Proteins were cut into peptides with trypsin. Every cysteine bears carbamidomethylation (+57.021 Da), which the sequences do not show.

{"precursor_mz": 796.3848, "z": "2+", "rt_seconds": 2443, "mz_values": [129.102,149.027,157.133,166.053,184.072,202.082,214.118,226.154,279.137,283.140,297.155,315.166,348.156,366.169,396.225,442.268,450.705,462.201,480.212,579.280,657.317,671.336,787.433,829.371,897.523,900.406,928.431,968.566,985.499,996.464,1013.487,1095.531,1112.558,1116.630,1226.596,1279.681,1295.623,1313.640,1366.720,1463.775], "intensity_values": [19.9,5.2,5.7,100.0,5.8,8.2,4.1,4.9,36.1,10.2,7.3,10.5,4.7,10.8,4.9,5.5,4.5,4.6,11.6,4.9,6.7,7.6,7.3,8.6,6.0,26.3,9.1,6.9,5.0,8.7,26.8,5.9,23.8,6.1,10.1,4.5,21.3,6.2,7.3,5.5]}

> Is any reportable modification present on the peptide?
Yes. Modification entry: oxidation on M14.

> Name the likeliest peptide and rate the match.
{"ALKENDNDIVNSIM[+15.9949]": "99%"}

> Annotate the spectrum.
{"166.053": "y1", "279.137": "y2", "1013.487": "b9", "900.406": "b8", "1112.558": "b10", "1295.623": "b12-18", "480.212": "y4", "366.169": "y3", "315.166": "int. NSI", "1226.596": "b11", "996.464": "b9-17", "202.082": "int. NS", "671.336": "b6", "297.155": "int. NSI-18", "657.317": "b12^2", "1313.640": "b12", "1095.531": "b10-17", "184.072": "int. NS-18", "157.133": "a2", "442.268": "b4", "985.499": "a9", "579.280": "y5", "348.156": "y3-18", "462.201": "y4-18", "450.705": "b8^2", "214.118": "int. VN"}

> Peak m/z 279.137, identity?
At m/z 279.137 the ion is y2, which denotes the last 2 residues (IM), charge 1+.

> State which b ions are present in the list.
b4, b6, b8, b9, b10, b11 and b12.

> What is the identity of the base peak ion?
The ion y1 accounts for m/z 166.053: the last residue (M), charge 1+.